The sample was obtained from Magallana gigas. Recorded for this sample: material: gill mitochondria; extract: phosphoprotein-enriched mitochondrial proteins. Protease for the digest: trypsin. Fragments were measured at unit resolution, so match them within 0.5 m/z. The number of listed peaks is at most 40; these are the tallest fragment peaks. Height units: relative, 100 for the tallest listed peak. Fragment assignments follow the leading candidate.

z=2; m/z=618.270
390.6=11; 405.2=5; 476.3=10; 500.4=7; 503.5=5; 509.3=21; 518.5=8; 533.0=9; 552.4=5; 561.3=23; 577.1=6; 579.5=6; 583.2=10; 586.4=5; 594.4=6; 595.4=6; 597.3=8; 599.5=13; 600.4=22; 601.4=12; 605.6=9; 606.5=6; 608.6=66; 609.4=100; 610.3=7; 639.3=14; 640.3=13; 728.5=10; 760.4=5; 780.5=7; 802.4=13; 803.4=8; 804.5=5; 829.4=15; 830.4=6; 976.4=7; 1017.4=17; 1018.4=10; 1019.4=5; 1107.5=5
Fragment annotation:
| m/z | ion |
|---|---|
| 405.2 | y3 |
| 476.3 | y4 |
| 509.3 | y8^2+ |
| 597.3 | b5 |
| 609.4 | prec-18^2+ |
| 639.3 | y5 |
| 760.4 | b6 |
| 802.4 | y6 |
| 803.4 | y6 isotope |
| 1017.4 | y8 |
| 1018.4 | y8 isotope |
Candidate peptides: {"SMSQYYATER": 0.99}
Modifications: none
Calculated mass: 1234.5288 Da
Intensity explained: 40%
Bonds covered: 5 of 9
Precursor neutral mass: 1234.525 Da
Order not fixed by the main ion series: S1-M2, S3-Q4, T8-R10